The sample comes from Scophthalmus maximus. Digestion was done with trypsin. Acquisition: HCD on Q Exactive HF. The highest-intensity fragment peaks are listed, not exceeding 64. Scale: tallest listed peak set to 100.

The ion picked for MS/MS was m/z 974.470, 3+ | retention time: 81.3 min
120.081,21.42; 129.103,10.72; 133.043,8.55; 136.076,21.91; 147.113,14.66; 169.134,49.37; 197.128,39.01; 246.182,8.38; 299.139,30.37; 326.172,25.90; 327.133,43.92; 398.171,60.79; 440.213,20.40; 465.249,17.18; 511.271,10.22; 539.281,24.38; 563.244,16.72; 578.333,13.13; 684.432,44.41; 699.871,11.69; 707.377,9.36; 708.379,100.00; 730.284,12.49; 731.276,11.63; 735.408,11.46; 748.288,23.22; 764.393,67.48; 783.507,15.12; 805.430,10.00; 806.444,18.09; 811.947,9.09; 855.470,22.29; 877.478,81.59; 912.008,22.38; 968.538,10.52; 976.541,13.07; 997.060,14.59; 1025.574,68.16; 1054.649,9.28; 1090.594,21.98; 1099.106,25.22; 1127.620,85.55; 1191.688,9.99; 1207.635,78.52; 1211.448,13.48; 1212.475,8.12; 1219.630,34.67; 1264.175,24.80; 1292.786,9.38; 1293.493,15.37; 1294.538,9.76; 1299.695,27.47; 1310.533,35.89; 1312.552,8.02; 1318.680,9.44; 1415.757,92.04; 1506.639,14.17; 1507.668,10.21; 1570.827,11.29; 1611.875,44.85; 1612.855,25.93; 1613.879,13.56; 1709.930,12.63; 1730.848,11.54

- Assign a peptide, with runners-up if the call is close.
  GSNTC[+57.0215]EVSFDNVPVPVENVIGEIGGGFK
Assignment confidence: 0.99

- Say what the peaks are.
  Imm-F = 120.081; y_1-H2O = 129.103; Imm-C(cam) = 133.043; y_1 = 147.113; internal-VP-CO = 169.134; internal-VP = 197.128; internal-PVE = 326.172; internal-PVEN = 440.213; y_5 = 465.249; internal-PVENV = 539.281; y_6 = 578.333; y_14-NH3++ = 699.871; y_7 = 707.377; y_14++ = 708.379; b_7-H2O = 730.284; b_7-NH3 = 731.276; b_7 = 748.288; y_8 = 764.393; y_16++ = 806.444; y_9 = 877.478; y_10 = 976.541; y_11 = 1090.594; b_11 = 1211.448; y_12 = 1219.630; b_12-NH3 = 1293.493; b_12 = 1310.533; y_13 = 1318.680; y_14 = 1415.757; b_14 = 1506.639; y_16 = 1611.875

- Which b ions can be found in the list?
  b7, b11, b12 and b14.

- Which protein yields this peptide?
  Acyl-CoA dehydrogenase family member 9 mitochondrial (F2P81_013180, A0A6A4SZH3), residues 276 to 303 (not unique: other genes encoding it, 1).

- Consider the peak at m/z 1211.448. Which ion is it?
  The peak at m/z 1211.448 is b_11: the first 11 residues (GSNTCEVSFDN), charge 1+.

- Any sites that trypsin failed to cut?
  No, none.